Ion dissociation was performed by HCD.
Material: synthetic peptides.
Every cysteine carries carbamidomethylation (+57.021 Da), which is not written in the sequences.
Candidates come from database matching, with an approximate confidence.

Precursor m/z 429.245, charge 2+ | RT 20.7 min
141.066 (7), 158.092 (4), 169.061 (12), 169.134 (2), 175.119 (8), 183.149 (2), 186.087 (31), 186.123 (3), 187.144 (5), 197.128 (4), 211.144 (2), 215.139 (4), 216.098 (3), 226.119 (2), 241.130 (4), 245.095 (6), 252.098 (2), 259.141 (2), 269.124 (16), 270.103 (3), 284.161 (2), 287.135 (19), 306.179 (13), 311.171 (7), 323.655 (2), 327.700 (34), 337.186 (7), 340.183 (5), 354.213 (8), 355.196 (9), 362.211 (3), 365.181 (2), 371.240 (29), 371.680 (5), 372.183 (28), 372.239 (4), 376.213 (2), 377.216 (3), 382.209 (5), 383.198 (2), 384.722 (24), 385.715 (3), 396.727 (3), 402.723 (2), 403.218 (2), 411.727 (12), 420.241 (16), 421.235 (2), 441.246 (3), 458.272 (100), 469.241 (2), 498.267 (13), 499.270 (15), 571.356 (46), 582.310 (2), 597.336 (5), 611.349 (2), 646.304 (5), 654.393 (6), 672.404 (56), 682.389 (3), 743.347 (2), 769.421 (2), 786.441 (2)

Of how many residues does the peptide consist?
8 amino acid residues.

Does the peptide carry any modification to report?
No.

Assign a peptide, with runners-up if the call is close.
ANTLSPVR
Match probability: 0.99

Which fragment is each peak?
175.12 y1
371.24 y3
458.27 y4
571.36 y5
672.40 y6
786.44 y7
186.09 b2
287.14 b3
354.21 y3-NH3
441.25 y4-NH3
654.39 y6-H2O
327.70 y6-H2O^2
769.42 y7-NH3
384.72 y7-H2O^2
169.06 b2-NH3
269.12 b3-H2O
382.21 b4-H2O
469.24 b5-H2O
158.09 a2
259.14 a3
420.24 parent-H2O^2
169.13 PV-CO internal
187.14 TL-CO internal
197.13 PV internal
215.14 TL internal
216.10 NT internal
284.16 SPV internal

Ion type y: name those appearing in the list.
y1, y3, y4, y5, y6 and y7.

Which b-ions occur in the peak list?
b2 and b3.

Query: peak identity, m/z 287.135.
The peak at m/z 287.135 comes from b3, that is, the first 3 residues (ANT), charge 1+.

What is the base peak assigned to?
Assignment for m/z 458.272: y4, i.e. the last 4 residues (SPVR), charge 1+.